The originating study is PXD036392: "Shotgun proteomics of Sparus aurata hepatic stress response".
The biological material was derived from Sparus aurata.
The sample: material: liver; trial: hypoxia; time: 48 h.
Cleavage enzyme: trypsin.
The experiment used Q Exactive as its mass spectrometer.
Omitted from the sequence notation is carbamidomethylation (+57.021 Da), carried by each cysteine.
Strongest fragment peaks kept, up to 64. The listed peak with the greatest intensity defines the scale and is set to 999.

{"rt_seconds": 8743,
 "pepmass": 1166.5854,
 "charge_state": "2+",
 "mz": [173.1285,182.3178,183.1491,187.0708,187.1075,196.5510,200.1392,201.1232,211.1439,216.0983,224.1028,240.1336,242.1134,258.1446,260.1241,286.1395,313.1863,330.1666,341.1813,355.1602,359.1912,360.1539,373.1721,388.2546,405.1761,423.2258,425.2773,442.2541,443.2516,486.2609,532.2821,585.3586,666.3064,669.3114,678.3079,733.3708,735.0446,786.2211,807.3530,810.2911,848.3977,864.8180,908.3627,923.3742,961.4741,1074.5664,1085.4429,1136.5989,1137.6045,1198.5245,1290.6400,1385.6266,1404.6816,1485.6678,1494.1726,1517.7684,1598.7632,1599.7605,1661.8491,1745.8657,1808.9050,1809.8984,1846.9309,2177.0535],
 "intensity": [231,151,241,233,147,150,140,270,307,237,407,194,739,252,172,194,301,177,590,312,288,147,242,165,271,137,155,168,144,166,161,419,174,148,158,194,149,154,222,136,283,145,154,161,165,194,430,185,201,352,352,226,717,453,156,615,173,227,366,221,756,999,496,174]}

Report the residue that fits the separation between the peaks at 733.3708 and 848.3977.
Gap: 115.0269 | Match: aspartate (D) | Residue mass: 115.0269

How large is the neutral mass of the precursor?
The neutral mass is 2331.156 Da, from (m/z − 1.00728) × 2.

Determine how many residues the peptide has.
Peptide length = 21 residues.

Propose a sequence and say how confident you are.
1. GEVSITDLINSELLDETDLQK: good, 90%

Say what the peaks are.
388.2546: y3; 733.3708: y6; 848.3977: y7; 961.4741: y8; 1074.5664: y9; 1290.6400: y11; 1404.6816: y12; 1517.7684: y13; 1745.8657: y15; 1846.9309: y16; 187.0708: b2; 286.1395: b3; 373.1721: b4; 355.1602: b4-H2O; 258.1446: a3; 330.1666: int. ITD; 443.2516: int. ITDL

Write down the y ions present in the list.
y3, y6, y7, y8, y9, y11, y12, y13, y15 and y16.

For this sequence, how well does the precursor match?
The deviation from the calculated m/z of 1166.5919 is -5.6 ppm.

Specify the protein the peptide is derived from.
Desmoplakin (DSP, A0A671Y523), residues 2060 to 2080.

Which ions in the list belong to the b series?
b2, b3 and b4.